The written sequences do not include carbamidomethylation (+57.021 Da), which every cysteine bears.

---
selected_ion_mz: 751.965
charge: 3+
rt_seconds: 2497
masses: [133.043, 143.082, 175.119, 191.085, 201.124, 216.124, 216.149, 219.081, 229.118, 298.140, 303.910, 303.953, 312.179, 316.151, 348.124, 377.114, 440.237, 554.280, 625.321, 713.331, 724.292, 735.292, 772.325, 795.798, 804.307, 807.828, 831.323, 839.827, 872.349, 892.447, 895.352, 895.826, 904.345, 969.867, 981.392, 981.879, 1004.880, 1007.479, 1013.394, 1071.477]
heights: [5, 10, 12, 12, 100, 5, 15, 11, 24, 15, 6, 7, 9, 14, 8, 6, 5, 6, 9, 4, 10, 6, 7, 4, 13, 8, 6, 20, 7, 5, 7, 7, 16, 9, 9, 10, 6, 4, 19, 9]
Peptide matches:
* DISMEACCTDGNQM(ox)ANQHR - 0.99
Mods: oxidation on M14
Chemical formula: C84H136N30O35S4
Calculated monoisotopic mass: 2252.8667 Da
Explained intensity: 84%
Bond coverage: 12 of 18
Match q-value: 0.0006
Organism: Mus musculus
Neutral mass: 2252.873 Da
Cleavage: one end was not made by the enzyme
Order not fixed by the main ion series: D1-I2, C8-D10, G11-M14
Interpreted peaks:
  201.124 a2+
  229.118 b2+
  839.827 y14++
  1013.394 y17++
  904.345 y15++
  298.140 b3-H2O+
  316.151 b3+
  804.307 y13++
  191.085 internal-SM-CO
  175.119 y1+
  219.081 internal-SM
  724.292 y12++
  981.392 y17-CH4SO++
  969.867 y16++
  312.179 y2+
  625.321 y5+
  1071.477 y9+
  348.124 internal-SME
  807.828 y14-CH4SO++
  872.349 y15-CH4SO++
  895.826 y15-NH3++
  895.352 y15-H2O++
  1004.880 y17-NH3++
  554.280 y4+
  377.114 internal-CTD
  831.323 y14-NH3++
  440.237 y3+
  133.043 imm. C(cam)
  795.798 y13-NH3++
  1007.479 y9-CH4SO+

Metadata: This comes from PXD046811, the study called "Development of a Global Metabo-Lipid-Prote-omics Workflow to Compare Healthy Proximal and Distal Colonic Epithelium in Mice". The sample derives from Mus musculus. Protease for the digest: trypsin. The measurements used Q Exactive HF-X as the mass spectrometer and HCD for fragmentation.